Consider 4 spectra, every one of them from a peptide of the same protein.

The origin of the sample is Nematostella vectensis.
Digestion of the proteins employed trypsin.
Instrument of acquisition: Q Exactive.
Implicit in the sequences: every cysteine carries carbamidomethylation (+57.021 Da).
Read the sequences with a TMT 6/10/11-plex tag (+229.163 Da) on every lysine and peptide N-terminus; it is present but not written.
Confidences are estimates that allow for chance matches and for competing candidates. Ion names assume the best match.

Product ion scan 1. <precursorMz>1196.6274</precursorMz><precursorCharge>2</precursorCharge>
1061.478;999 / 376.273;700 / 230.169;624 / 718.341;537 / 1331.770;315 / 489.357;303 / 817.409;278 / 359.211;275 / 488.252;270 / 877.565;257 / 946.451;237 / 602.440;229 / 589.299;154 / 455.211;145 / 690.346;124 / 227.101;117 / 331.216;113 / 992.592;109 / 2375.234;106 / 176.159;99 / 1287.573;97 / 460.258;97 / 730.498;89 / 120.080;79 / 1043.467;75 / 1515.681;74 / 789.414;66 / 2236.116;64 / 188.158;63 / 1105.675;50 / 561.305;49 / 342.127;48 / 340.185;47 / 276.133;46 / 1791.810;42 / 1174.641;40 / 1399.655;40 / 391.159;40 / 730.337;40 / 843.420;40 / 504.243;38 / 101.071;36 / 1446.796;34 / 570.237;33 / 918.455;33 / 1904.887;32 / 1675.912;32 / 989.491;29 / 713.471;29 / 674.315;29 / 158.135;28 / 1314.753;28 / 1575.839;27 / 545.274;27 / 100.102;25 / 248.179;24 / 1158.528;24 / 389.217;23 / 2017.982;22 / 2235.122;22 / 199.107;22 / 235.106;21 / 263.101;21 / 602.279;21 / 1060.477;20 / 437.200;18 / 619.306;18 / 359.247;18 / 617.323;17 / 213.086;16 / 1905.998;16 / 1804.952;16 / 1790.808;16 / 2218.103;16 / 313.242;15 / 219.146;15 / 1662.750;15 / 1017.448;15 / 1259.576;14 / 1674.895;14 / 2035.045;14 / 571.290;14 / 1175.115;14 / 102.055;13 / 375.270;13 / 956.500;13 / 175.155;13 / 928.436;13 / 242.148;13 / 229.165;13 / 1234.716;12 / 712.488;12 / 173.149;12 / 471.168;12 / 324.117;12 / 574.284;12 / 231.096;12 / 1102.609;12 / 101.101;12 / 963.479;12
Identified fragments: Q immonium (101.071), E immonium (102.055), F immonium (120.080), int PE-CO (199.107), int DP (213.086), int PE (227.101), whole tag (230.169), int ET (231.096), int DF-CO (235.106), int QL (242.148), int DF (263.101), int FQ (276.133), int EDP-H2O (324.117), a1 (331.216), int PEI (340.185), int EDP (342.127), b1 (359.211), y1-NH3 (359.247), y1 (376.273), int FQL (389.217), int DFQ (391.159), int DPEI (455.211), a2 (460.258), int EDPE (471.168), b2 (488.252), y2 (489.357), int IDFQ (504.243), a3 (561.305), b3-H2O (571.290), b3 (589.299), int PEIDF (602.279), y3 (602.440), a4 (690.346), y4-H2O (712.488), y4-NH3 (713.471), b4 (718.341), int PEIDFQ (730.337), y4 (730.498), a5 (789.414), b5 (817.409), y5 (877.565), a6 (918.455), b6-H2O (928.436), b6 (946.451), y6 (992.592), b7-H2O (1043.467), b7 (1061.478), y7 (1105.675), b8 (1158.528), y8 (1234.716), a9 (1259.576), b9 (1287.573), y9-NH3 (1314.753), y9 (1331.770), y10 (1446.796), b11 (1515.681), y11 (1575.839), b12 (1662.750), y12 (1674.895), b13 (1790.808)
Match: EETEVEDPEIDFQLIK, probability 99%

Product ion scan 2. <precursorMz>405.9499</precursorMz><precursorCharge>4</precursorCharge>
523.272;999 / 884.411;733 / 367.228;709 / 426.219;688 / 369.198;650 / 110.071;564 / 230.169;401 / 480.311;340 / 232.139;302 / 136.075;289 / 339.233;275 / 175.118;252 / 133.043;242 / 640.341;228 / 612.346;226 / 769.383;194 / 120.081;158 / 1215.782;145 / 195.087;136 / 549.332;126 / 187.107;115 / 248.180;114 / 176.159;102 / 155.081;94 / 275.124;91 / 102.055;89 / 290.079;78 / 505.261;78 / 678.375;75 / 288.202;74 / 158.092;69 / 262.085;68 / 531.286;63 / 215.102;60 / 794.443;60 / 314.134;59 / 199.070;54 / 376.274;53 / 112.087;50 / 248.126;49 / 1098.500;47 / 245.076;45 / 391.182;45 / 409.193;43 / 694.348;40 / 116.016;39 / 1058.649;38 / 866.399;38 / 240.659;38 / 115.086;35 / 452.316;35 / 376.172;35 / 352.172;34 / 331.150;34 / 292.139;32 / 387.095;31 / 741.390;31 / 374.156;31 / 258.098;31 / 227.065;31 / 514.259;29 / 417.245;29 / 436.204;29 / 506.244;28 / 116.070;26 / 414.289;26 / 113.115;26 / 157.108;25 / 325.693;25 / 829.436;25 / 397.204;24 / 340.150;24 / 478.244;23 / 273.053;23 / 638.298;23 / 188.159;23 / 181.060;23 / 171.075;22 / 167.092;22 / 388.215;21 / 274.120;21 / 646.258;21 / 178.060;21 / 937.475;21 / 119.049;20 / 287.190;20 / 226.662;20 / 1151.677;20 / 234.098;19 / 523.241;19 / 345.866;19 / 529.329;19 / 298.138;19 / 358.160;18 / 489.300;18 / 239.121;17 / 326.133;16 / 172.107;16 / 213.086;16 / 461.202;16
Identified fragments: E immonium (102.055), H immonium (110.071), R-NH3 immonium (112.087), C(cam) immonium (133.043), int PG (155.081), y1-H2O (157.108), y1-NH3 (158.092), int GH-CO (167.092), y1 (175.118), int DV-CO (187.107), int GH (195.087), int DP (213.086), int DV (215.102), int ED-H2O (227.065), whole tag (230.169), y2 (232.139), b2++ (240.659), int ED (245.076), int CE-CO (262.085), int LC (274.120), int CE (290.079), int PGH (292.139), a1 (339.233), y3-NH3 (352.172), b1 (367.228), y3 (369.198), y4-NH3 (409.193), y4 (426.219), a2 (452.316), b2 (480.311), y5-NH3 (506.244), y5 (523.272), a3 (612.346), y6 (638.298), b3 (640.341), a4 (741.390), b4 (769.383), b5-H2O (866.399), b5 (884.411), b7 (1098.500)
Match: HLCEDVDPGHGR, probability 99%

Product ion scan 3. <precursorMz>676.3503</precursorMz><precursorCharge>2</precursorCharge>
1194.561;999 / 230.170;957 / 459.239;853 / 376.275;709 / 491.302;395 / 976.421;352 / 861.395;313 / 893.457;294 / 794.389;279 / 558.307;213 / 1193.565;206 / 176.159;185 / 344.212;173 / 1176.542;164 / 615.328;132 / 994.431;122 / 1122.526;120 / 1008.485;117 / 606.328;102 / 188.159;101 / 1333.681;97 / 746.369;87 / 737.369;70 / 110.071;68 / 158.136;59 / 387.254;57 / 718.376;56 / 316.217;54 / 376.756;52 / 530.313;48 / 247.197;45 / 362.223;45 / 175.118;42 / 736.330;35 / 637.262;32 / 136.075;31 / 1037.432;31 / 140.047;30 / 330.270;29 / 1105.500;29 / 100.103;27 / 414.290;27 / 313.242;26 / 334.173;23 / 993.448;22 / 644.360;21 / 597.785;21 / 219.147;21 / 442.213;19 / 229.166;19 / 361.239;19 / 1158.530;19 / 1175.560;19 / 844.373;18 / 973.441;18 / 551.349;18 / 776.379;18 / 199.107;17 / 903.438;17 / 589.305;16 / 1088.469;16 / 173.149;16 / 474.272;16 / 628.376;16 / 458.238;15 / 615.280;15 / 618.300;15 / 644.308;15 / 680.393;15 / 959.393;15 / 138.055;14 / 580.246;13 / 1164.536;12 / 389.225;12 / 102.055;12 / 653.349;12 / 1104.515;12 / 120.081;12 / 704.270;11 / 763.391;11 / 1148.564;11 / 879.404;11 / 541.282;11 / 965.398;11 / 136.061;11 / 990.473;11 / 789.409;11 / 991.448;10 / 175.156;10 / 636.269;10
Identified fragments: whole tag (230.170), a1 (316.217), b1 (344.212), y1 (376.275), b2-NH3 (442.213), b2 (459.239), y2-NH3 (474.272), y2 (491.302), a3 (530.313), b3-NH3 (541.282), b3 (558.307), y3-NH3 (589.305), y3 (606.328), b4 (615.328), a5 (718.376), y4 (737.369), b5 (746.369), y5-H2O (776.379), y5 (794.389), b6-NH3 (844.373), b6 (861.395), y6 (893.457), b7-NH3 (959.393), b7 (976.421), y7-H2O (990.473), y7 (1008.485)
Match: NDVGMDDK, probability 99%

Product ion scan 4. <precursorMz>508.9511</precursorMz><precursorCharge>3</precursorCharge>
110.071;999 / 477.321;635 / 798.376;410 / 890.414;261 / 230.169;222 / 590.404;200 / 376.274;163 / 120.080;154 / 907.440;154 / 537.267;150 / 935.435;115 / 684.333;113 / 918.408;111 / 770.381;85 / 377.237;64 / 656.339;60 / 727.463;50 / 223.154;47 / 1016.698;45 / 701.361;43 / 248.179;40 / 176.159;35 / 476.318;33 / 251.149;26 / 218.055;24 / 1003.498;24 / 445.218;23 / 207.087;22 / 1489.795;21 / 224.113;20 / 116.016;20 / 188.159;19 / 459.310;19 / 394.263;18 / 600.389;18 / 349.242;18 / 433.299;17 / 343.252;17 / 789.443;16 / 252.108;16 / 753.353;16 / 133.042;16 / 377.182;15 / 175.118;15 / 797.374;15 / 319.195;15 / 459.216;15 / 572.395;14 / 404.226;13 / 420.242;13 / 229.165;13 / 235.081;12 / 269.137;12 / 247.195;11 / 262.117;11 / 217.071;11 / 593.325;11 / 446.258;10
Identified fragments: H immonium (110.071), F immonium (120.080), C(cam) immonium (133.042), int HI-CO (223.154), int NH-CO (224.113), whole tag (230.169), int HI (251.149), int NH (252.108), int FN (262.117), a1 (349.242), y1 (376.274), b1 (377.237), b5-H2O++ (459.216), y2-H2O (459.310), y2 (477.321), b2 (537.267), y3-H2O (572.395), y3 (590.404), a3 (656.339), b3 (684.333), y4 (727.463), a4 (770.381), b4 (798.376), a5 (907.440), b5-NH3 (918.408), b5 (935.435)
Match: FCFNHITK, probability 99%

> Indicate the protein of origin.
Golgi apparatus protein 1 (NEMVEDRAFT_v1g81294, A7RHA9).

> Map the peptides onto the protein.
NDVGMDDK (618-625), EETEVEDPEIDFQLIK (758-773), FCFNHITK (840-847), HLCEDVDPGHGR (964-975).

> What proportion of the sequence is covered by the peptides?
44 of its 1065 residues (4%).